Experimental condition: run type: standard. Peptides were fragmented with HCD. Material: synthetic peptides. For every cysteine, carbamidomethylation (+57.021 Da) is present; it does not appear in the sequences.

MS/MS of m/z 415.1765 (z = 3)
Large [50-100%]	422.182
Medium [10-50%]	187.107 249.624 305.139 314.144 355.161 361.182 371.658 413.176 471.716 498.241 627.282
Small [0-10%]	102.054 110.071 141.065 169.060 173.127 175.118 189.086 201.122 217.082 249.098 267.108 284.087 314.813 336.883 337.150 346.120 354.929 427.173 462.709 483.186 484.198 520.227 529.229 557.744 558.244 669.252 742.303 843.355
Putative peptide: EGDVTDEHGER
Assignment confidence: 99%
Could also be: -
Calculated mass: 1242.5113 Da
Precursor mass error: -2.9 ppm
Share of listed intensity explained: 87%
Cleavages seen: 9 of 10
Fragment ions: 102.054 -> a_1, 110.071 -> immonium H, 169.060 -> b_2-H2O, 173.127 -> int. VT-CO, 175.118 -> y_1, 189.086 -> int. TD-CO, 201.122 -> int. VT, 217.082 -> int. TD, 249.098 -> int. EH-H2O, 249.624 -> y_4^2+, 267.108 -> int. EH, 284.087 -> b_3-H2O, 305.139 -> y_5-H2O^2+, 314.144 -> y_5^2+, 314.813 -> y_8^3+, 361.182 -> y_3, 371.658 -> y_6^2+, 413.176 -> y_7-H2O^2+, 422.182 -> y_7^2+, 462.709 -> y_8-H2O^2+, 471.716 -> y_8^2+, 484.198 -> b_5-H2O, 498.241 -> y_4, 520.227 -> y_9-H2O^2+, 529.229 -> y_9^2+, 557.744 -> y_10^2+, 558.244 -> y_10^2+ isotope, 627.282 -> y_5, 742.303 -> y_6, 843.355 -> y_7